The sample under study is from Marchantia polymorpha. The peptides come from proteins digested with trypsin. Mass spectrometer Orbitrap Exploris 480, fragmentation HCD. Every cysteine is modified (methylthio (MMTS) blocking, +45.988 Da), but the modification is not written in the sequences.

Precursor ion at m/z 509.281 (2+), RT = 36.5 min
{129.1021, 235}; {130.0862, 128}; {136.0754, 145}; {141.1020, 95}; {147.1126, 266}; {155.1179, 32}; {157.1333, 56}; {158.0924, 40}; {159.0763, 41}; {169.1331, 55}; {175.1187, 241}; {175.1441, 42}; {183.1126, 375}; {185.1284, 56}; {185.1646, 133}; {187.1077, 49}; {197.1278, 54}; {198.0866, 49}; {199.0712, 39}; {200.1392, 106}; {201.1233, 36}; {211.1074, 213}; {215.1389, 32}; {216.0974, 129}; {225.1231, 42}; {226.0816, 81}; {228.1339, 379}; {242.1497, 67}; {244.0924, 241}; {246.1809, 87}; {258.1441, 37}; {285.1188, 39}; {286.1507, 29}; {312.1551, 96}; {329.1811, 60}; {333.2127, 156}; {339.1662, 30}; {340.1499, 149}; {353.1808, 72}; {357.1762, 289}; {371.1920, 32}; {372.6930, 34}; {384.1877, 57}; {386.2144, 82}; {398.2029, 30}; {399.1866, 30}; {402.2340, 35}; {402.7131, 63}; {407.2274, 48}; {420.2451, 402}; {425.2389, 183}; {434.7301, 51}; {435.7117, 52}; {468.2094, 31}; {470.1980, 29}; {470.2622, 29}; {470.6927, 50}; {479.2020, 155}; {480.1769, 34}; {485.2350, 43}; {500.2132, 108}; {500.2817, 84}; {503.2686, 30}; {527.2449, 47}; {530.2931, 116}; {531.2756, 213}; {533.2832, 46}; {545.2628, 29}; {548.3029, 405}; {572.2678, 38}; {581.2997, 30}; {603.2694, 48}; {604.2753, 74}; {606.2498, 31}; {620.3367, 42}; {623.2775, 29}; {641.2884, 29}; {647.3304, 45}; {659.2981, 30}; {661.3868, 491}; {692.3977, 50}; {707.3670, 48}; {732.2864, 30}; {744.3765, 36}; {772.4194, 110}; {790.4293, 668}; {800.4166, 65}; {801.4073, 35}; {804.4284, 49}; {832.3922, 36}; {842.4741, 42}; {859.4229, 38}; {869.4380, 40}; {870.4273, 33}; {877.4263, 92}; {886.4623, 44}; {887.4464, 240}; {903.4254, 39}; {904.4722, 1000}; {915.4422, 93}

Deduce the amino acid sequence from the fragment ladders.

The precursor sits at m/z 509.281 with charge 2+, so the neutral mass is 1016.547 Da.

y ladder, starting at 19.018 for water plus a proton, read from the C-terminus:
y1 147.1126: +128.0948 = K
y2 246.1809: +99.0683 = V
y3 333.2127: +87.0318 = S
y4 420.2451: +87.0324 = S
y5 548.3029: +128.0578 = Q
y6 661.3868: +113.0839 = L/I
y7 790.4293: +129.0425 = E
y8 904.4722: +114.0429 = N
The last y ion falls 113.08 short of MH+, which corresponds to L/I

The b ladder begins at 1.007 (a proton) and is read from the N-terminus:
b2 228.1339: +227.1266 = tentatively A + R, or L/I + N, or Q + V, order unknown
b3 357.1762: +129.0423 = E
b4 470.2622: +113.0860 = L/I

The peptide that matches is INELQSSVK, with a calculated mass of 1016.550 Da. Caveat: nothing in these steps tells L from I.

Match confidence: almost certain
Peak identities:
  129.1021 y1-H2O
  130.0862 y1-NH3
  147.1126 y1
  187.1077 int SV
  198.0866 int QS-H2O
  200.1392 a2
  211.1074 b2-NH3
  216.0974 int QS
  226.0816 int NE-H2O
  228.1339 b2
  242.1497 int LQ
  244.0924 int NE
  246.1809 y2
  329.1811 a3
  333.2127 y3
  339.1662 b3-H2O
  340.1499 b3-NH3
  353.1808 int ELQ-H2O
  357.1762 b3
  371.1920 int ELQ
  402.2340 y4-H2O
  420.2451 y4
  470.2622 b4
  485.2350 int NELQ
  500.2817 precursor-H2O(2+)
  530.2931 y5-H2O
  531.2756 y5-NH3
  548.3029 y5
  661.3868 y6
  772.4194 y7-H2O
  790.4293 y7
  886.4623 y8-H2O
  887.4464 y8-NH3
  904.4722 y8